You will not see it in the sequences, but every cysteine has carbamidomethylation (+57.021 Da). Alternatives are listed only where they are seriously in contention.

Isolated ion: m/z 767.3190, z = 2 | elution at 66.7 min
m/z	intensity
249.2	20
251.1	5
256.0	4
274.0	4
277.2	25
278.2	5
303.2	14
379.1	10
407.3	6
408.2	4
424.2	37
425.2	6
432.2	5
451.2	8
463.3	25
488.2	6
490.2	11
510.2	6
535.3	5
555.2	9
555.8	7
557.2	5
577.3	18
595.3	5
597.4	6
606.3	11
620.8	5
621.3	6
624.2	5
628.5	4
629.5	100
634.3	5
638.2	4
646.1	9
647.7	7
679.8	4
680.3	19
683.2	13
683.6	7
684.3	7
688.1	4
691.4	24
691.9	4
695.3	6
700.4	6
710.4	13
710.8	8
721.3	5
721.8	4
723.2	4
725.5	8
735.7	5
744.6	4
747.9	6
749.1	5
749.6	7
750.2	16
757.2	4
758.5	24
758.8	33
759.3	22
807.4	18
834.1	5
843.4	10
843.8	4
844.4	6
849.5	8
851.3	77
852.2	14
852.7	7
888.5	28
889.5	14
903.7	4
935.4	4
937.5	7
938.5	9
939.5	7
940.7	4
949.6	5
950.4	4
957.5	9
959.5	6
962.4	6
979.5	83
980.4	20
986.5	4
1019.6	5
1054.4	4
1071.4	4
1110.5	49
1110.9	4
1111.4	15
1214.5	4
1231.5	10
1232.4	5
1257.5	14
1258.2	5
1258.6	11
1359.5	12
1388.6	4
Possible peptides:
1) LYFMQCNNCGAR: almost certain
Mods: only the fixed ones; Chemical formula: C63H96N20O19S3
Explained peaks: [(303.2, "y3"), (463.3, "y4"), (577.3, "y5"), (691.4, "y6"), (851.3, "y7"), (979.5, "y8"), (490.2, "y8 2+"), (1110.5, "y9"), (1257.5, "y10"), (629.5, "y10 2+"), (710.8, "y11 2+"), (277.2, "b2"), (424.2, "b3"), (555.2, "b4"), (683.2, "b5"), (843.4, "b6"), (957.5, "b7"), (1071.4, "b8"), (1231.5, "b9"), (1359.5, "b11"), (962.4, "y8-NH3"), (1054.4, "b8-NH3"), (1214.5, "b9-NH3"), (249.2, "a2"), (758.5, "parent-H2O 2+"), (425.2, "b3 M+1"), (852.2, "y7 M+1"), (980.4, "y8 M+1"), (1232.4, "b9 M+1")]

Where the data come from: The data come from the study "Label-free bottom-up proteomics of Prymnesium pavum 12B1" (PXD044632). The sample material stems from Prymnesium parvum. Experimental condition: strain: 12B1; material: lyophilized cell pellet; extract: tryptic peptides (urea/SDS lysate). Protein cleavage by trypsin. Acquisition: CID on Orbitrap Fusion. Fragment m/z values are accurate only to about 0.5.